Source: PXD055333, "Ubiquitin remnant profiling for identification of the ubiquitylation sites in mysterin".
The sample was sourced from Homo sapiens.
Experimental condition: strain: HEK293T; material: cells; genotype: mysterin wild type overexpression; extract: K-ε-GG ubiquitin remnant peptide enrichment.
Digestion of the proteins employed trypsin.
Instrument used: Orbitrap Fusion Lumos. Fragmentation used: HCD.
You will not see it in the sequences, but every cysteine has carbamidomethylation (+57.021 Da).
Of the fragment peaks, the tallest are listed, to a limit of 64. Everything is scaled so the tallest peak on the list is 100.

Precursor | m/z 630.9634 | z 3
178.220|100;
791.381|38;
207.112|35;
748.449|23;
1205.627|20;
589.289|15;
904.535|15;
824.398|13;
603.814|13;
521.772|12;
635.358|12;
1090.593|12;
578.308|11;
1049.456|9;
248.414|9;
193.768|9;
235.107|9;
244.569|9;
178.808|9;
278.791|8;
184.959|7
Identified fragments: [(207.112, "a2"), (235.107, "b2"), (635.358, "y4"), (748.449, "y5"), (791.381, "y13-H2O²⁺"), (904.535, "y7"), (1090.593, "y9"), (1205.627, "y10")]
Peptide call: AYGFSCDGEGVLK(gg)FAR
How sure: 90%
Modifications: a diglycine remnant of ubiquitin on K13; Molecular formula: C83H123N23O26S; Theoretical neutral mass: 1889.8730 Da; Error: -2.5 ppm; Explained intensity: 42%; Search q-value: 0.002; Neutral mass: 1889.868 Da; Order not shown by the fragments: A1-Y2, G3-C6, G8-E9, G10-V11, K13-R16